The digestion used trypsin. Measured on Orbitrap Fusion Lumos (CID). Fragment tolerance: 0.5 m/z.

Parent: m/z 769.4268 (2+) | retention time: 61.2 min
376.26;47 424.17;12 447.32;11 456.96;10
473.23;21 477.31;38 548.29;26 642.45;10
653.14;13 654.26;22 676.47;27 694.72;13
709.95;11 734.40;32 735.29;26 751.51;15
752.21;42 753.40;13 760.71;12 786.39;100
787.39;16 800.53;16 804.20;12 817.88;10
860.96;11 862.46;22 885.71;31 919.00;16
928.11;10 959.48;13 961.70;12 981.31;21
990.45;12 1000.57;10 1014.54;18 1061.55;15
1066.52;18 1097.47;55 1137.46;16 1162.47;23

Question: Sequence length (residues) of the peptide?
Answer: Its length is 11 residues.

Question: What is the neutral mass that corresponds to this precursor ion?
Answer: M = (m/z − 1.00728) × 2 = 1536.839 Da.

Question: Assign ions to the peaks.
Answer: 376.26: y1 +K[TMT6plex]; 447.32: y2 +A; 786.39: y5 +PEL; 885.71: y6 +V; 1014.54: y7 +E; 653.14: b5; 752.21: b6 +V; 1162.47: b10; 753.40: b6+i; 787.39: y5+i

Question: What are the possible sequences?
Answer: NFYVEVPELAK[TMT6plex]
Assignment confidence: confident, 99%

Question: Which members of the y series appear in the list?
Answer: y1, y2, y5, y6 and y7.

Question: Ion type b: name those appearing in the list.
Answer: b5, b6 and b10.

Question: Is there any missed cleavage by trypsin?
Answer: None.